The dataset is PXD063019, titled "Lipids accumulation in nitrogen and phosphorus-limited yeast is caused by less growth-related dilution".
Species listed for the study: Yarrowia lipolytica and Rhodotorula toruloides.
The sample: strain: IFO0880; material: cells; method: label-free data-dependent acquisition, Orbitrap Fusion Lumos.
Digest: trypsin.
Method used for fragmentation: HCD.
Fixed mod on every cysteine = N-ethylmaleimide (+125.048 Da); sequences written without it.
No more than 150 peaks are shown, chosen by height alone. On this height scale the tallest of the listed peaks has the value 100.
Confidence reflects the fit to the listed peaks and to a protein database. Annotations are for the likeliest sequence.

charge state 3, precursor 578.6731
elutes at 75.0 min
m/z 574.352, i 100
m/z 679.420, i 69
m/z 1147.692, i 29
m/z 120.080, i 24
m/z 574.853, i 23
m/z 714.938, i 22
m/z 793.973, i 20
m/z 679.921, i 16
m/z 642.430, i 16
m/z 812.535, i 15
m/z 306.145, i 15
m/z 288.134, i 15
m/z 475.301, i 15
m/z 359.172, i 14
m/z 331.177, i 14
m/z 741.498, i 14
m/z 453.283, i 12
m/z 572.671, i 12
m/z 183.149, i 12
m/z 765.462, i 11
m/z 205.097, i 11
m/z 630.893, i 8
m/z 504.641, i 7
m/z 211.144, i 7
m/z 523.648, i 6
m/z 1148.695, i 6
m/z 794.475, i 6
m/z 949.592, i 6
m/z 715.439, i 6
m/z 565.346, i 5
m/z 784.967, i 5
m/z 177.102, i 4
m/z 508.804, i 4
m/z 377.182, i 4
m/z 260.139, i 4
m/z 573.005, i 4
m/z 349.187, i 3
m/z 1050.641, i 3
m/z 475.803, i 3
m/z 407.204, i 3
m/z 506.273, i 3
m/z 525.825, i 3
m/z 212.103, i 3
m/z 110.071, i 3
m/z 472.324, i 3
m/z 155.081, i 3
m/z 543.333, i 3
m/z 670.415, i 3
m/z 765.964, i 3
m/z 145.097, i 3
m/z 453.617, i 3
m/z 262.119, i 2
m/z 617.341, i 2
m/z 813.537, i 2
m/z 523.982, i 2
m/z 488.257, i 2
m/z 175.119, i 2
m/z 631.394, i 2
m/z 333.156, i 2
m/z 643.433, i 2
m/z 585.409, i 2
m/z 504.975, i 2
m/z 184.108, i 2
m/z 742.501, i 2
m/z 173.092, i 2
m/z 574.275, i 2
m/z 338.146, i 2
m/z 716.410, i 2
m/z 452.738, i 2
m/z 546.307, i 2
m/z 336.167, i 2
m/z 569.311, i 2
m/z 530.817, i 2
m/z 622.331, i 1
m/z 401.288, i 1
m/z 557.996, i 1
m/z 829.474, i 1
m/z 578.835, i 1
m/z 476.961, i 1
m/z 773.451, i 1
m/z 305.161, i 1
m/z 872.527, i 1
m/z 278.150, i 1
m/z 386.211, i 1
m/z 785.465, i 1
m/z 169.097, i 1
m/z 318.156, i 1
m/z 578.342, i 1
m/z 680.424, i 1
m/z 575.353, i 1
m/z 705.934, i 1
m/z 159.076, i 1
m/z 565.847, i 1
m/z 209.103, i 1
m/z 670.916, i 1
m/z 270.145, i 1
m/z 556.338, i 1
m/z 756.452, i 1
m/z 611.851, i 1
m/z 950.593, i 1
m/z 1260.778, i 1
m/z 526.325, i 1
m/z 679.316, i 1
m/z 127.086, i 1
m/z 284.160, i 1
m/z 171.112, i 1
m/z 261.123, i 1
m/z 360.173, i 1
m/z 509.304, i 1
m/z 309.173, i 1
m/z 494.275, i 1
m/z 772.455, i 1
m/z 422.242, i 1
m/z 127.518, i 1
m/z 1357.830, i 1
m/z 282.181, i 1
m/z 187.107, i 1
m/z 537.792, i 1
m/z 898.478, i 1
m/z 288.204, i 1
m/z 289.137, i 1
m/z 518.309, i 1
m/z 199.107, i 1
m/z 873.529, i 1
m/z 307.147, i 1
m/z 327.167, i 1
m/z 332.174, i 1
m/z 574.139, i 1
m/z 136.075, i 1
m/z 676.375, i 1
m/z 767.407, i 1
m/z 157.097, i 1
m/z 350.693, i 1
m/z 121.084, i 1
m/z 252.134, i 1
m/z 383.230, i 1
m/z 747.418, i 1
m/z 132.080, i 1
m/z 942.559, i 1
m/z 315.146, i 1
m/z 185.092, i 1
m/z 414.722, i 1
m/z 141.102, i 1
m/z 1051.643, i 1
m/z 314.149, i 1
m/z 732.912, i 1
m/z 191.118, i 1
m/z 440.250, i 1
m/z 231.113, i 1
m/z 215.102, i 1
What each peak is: 175.119 y1 +R | 288.204 y2 +L | 401.288 y3 +L | 472.324 y4 +A | 585.409 y5 +L | 642.430 y6 +G | 741.498 y7 +V | 812.535 y8 +A | 949.592 y9 +H | 475.301 y9^2+ | 1050.641 y10 +T | 525.825 y10^2+ | 1147.692 y11 +P | 574.352 y11^2+ | 1260.778 y12 +I | 630.893 y12^2+ | 1357.830 y13 +P | 679.420 y13^2+ | 714.938 y14^2+ +A | 476.961 y14^3+ | 765.462 y15^2+ +T | 793.973 y16^2+ +G | 205.097 b2 +FG | 306.145 b3 +T | 377.182 b4 +A | 565.346 y11-H2O^2+ | 670.415 y13-H2O^2+ | 705.934 y14-H2O^2+ | 756.452 y15-H2O^2+ | 784.967 y16-H2O^2+ | 288.134 b3-H2O | 359.172 b4-H2O | 569.311 b6-H2O | 767.407 b8-H2O | 452.738 b9-H2O^2+ | 488.257 b10-H2O^2+ | 537.792 b11-H2O^2+ | 177.102 a2 | 278.150 a3 | 349.187 a4 | 572.671 precursor-H2O^3+ | 141.102 internal AP-CO | 145.097 internal TA-CO | 155.081 internal TA-H2O | 157.097 internal VG | 159.076 internal GT | 169.097 internal AP | 171.112 internal AV | 173.092 internal TA | 183.149 internal PI-CO | 199.107 internal PT | 209.103 internal HA | 211.144 internal PI | 252.134 internal TAP-H2O | 270.145 internal TAP | 282.181 internal API | 318.156 internal PTH-H2O | 327.167 internal GTAP | 336.167 internal PTH | 383.230 internal TAPI | 407.204 internal PTHA | 506.273 internal PTHAV | 546.307 internal PIPTH | 617.341 internal PIPTHA | 110.071 imm(H) | 120.080 imm(F) | 121.084 imm(F) isotope | 289.137 b3-H2O isotope | 307.147 b3 isotope | 360.173 b4-H2O isotope | 475.803 y9^2+ isotope | 526.325 y10^2+ isotope | 565.847 y11-H2O^2+ isotope | 573.005 precursor-H2O^3+ isotope | 574.853 y11^2+ isotope | 575.353 y11^2+ 2nd isotope | 631.394 y12^2+ isotope | 643.433 y6 isotope | 670.916 y13-H2O^2+ isotope | 679.921 y13^2+ isotope | 680.424 y13^2+ 2nd isotope | 715.439 y14^2+ isotope | 742.501 y7 isotope | 765.964 y15^2+ isotope | 785.465 y16-H2O^2+ isotope | 794.475 y16^2+ isotope | 813.537 y8 isotope | 950.593 y9 isotope | 1051.643 y10 isotope | 1148.695 y11 isotope
First choice: FGTAPIPTHAVGLALLR, 99%
Formula: C81H132N22O20 | Monoisotopic mass: 1732.9988 Da | Matched intensity: 85% | Backbone bonds with an ion: 16 of 16 | Precursor neutral mass: 1732.997 Da | Order not fixed by the main ion series: none